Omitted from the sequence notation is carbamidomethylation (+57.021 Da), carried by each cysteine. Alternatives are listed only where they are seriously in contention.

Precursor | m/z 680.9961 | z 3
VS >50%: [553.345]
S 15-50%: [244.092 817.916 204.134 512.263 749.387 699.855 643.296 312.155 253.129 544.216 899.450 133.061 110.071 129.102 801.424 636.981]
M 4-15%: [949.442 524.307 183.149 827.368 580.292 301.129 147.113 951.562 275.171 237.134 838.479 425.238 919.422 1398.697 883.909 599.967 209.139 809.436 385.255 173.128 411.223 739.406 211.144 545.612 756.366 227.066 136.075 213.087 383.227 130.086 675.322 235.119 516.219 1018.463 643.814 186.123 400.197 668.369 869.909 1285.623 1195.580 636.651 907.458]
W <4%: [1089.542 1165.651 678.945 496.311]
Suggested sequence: DQYHVLFDSYRDNIAGK
Assignment confidence: 0.99
Molecular formula: C91H133N25O29
Share of listed intensity explained: 51%
Backbone bonds with an ion: 10 of 16
Organism: Homo sapiens
Neutral mass: 2039.966 Da
Order not shown by the fragments: D1-Q2, F7-D8, S9-N13
Matched peaks: y1 147.113, y2 204.134, y3 275.171, y9^2 512.263, y11 1285.623, y12 1398.697, y12^2 699.855, y13^2 749.387, y14^2 817.916, y14^3 545.612, y15^2 899.450, y15^3 599.967, b2 244.092, b4 544.216, b6 756.366, b8 1018.463, b13^2 827.368, b14^2 883.909, b15^2 919.422, y1-H2O 129.102, y1-NH3 130.086, y2-H2O 186.123, b2-NH3 227.066, a4 516.219, p-NH3^3 675.322, int. HV-CO 209.139, int. HV 237.134, int. YH 301.129, int. YHV 400.197, immonium H 110.071, immonium Y 136.075

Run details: Species: Homo sapiens. The digestion used trypsin. Fragmentation was done with HCD.